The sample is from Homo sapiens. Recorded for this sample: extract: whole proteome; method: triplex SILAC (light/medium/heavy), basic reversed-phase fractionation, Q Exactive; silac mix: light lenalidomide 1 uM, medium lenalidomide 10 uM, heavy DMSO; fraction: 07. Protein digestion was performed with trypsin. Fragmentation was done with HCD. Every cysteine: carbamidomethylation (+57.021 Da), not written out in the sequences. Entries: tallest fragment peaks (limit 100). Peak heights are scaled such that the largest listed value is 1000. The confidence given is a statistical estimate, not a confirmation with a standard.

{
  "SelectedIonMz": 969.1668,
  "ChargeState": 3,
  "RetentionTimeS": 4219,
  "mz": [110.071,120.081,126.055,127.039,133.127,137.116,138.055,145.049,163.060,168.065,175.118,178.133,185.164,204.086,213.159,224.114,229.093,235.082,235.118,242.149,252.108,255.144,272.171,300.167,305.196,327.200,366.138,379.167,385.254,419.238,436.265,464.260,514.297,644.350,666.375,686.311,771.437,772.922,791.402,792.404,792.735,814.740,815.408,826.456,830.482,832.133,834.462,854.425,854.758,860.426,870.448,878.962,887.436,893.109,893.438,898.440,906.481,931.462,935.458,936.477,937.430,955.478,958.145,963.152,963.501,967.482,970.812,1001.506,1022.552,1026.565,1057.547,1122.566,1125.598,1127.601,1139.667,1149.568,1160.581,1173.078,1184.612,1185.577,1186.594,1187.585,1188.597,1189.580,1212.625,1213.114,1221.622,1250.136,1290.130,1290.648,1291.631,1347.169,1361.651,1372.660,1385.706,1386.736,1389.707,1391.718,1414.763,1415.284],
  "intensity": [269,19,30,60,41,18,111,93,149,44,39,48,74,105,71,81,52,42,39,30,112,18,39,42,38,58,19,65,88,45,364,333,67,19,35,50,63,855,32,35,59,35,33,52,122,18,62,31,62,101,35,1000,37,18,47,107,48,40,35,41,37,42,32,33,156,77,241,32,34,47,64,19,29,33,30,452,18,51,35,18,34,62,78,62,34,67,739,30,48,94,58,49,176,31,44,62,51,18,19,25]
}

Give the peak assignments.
{"878.962": "y14++", "772.922": "y12++", "1221.622": "y20++", "1149.568": "b10", "436.265": "a4", "464.260": "b4", "110.071": "H immonium", "1361.651": "b12", "252.108": "int(NH)", "385.254": "y3", "224.114": "int(NH-CO)", "185.164": "a2", "213.159": "b2", "1213.114": "y20-NH3++", "514.297": "y4", "771.437": "y6", "1187.585": "b20-H2O++", "327.200": "b3", "686.311": "int(PTMLQD)", "1347.169": "y22++", "906.481": "b8", "936.477": "y15++", "235.118": "int(HP)", "175.118": "y1", "272.171": "y2", "870.448": "y14-NH3++", "963.152": "parent-H2O+++", "242.149": "int(LQ)", "644.350": "b6-H2O", "120.081": "F immonium", "1122.566": "y18++", "255.144": "y2-NH3"}

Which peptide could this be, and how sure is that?
IVNHPTMLQDPDVREFLEKEELPR
Estimated confidence: 99%
Alternative assignments: none